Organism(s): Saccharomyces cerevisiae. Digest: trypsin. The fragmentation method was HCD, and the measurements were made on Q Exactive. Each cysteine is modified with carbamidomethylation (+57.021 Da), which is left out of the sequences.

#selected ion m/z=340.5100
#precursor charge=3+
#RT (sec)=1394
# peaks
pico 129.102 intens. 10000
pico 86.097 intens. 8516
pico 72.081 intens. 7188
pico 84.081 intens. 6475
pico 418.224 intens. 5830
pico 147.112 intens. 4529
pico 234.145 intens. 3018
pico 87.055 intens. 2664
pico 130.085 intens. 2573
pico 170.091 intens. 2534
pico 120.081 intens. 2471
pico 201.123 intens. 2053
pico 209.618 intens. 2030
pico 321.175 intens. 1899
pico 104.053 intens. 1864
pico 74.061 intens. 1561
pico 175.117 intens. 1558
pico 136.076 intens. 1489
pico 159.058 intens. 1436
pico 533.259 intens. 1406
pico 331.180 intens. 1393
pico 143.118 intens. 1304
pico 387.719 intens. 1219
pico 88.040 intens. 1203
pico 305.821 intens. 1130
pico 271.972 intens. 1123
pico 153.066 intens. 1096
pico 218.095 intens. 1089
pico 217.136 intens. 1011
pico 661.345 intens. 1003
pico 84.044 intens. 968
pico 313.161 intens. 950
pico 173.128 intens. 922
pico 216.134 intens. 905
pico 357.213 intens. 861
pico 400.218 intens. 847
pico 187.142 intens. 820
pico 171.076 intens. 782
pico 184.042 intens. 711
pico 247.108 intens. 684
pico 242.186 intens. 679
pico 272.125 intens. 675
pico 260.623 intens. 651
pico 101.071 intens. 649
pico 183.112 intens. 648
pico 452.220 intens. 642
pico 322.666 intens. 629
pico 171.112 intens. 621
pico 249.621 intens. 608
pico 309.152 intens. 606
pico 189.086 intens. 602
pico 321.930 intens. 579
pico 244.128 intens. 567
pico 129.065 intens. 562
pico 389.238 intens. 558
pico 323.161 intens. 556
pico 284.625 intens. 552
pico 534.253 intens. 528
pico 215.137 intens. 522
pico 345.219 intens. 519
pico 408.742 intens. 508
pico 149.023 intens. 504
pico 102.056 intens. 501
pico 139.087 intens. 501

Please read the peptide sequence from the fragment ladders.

The neutral mass of the precursor (m/z 340.5100, 3+) is 1018.508 Da.

y series read C-terminus first; origin at water plus a proton (19.018):
y1 147.112: +128.094 = K
y2 234.145: +87.033 = S
y3 321.175: +87.030 = S
y4 418.224: +97.049 = P
y5 533.259: +115.035 = D
y6 661.345: +128.086 = K
Delta mass, final y ion to intact peptide (MH+): 358.17 = unidentified residues

What the steps support is <gap 358.17>KDPSSK; they leave the rest open.

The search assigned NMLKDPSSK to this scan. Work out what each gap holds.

NML accounts for the 358.17 gap (calc. 358.167).
Calculated mass 1018.512 Da; observed 1018.508 Da.

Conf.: very strong
Assignments:
147.112 → y1
74.061 → y1++
234.145 → y2
321.175 → y3
418.224 → y4
209.618 → y4++
533.259 → y5
661.345 → y6
331.180 → y6++
387.719 → y7++
129.102 → y1-H2O
130.085 → y1-NH3
216.134 → y2-H2O
400.218 → y4-H2O
322.666 → y6-NH3++
87.055 → a1
218.095 → a2
242.186 → internal LK
244.128 → internal KD
272.125 → internal PSS
357.213 → internal LKD
84.081 → Imm-K-NH3
86.097 → Imm-L/I
88.040 → Imm-D
104.053 → Imm-M